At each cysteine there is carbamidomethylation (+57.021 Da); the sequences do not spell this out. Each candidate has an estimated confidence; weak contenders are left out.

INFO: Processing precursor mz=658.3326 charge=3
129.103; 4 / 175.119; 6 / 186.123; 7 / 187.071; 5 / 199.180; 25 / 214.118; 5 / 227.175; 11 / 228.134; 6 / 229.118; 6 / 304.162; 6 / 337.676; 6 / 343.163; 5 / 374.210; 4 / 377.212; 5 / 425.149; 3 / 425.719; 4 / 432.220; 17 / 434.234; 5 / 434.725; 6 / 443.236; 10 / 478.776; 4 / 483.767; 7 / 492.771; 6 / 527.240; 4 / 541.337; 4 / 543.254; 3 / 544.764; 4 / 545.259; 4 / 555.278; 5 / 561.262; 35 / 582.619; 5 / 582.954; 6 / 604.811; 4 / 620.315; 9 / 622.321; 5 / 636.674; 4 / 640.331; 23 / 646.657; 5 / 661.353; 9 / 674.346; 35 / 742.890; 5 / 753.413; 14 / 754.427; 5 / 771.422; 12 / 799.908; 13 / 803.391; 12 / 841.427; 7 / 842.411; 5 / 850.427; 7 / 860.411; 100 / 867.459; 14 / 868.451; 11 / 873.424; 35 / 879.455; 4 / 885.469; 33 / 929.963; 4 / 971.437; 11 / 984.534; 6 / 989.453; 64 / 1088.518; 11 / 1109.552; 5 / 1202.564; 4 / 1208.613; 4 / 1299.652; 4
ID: ETKDALLNVEGELEQER [99%]
Mods: none
Calculated mass: 1971.9749 Da
Error: +0.5 ppm
Stretches of unproven order: E1-A5
Fragment annotation:
ion	m/z
y1	175.119
int. NV-CO	186.123
int. DA	187.071
int. LL-CO	199.180
int. NV	214.118
int. LL	227.175
int. LN	228.134
int. VE	229.118
y2	304.162
y5^2	337.676
int. NVE	343.163
b7-H2O^2	377.212
y3	432.220
b8-H2O^2	434.234
b8-NH3^2	434.725
b8^2	443.236
b9-H2O^2	483.767
b9^2	492.771
b5-H2O	527.240
y4-H2O	543.254
y9^2	544.764
b5	545.259
y4	561.262
b6-H2O	640.331
y5	674.346
b7-H2O	753.413
b7	771.422
y6	803.391
y7	860.411
b8-H2O	867.459
b8	885.469
y8-H2O	971.437
b9	984.534
y8	989.453
y9	1088.518
y10	1202.564
b12	1299.652

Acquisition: Sample conditions: run type: standard. The fragmentation method was HCD. No biological sample was used; the peptides were synthesised.